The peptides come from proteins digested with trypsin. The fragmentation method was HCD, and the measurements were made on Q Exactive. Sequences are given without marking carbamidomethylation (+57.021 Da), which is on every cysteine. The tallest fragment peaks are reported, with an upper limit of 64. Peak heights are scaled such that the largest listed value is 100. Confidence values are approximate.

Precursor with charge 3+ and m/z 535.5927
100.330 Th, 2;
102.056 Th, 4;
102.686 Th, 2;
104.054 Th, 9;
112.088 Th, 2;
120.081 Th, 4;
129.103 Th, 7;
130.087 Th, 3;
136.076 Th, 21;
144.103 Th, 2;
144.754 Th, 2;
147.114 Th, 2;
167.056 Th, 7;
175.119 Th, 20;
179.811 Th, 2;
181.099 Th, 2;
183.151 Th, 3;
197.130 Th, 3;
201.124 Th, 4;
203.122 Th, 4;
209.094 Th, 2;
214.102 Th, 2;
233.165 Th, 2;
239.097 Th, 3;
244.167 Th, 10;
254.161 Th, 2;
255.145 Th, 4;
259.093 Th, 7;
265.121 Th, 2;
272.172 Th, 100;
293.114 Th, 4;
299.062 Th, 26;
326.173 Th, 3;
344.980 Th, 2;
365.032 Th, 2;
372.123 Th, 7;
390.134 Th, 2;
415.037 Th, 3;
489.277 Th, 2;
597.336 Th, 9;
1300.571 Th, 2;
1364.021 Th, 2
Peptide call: EEMVYELNPLDPR
How sure: fairly high
Modifications: none
Theoretical neutral mass: 1603.7552 Da
Precursor mass error: +0.7 ppm
Cleavages seen: 5 of 12
Measured neutral mass: 1603.756 Da
Peak identities: 102.06 a1; 104.05 Imm-M; 112.09 Imm-R-NH3; 136.08 Imm-Y; 175.12 y1; 254.16 y2-H2O; 255.15 y2-NH3; 259.09 b2; 265.12 int. YE-CO; 272.17 y2; 293.11 int. YE; 326.17 int. PLD; 372.12 b3-H2O; 390.13 b3; 597.34 y5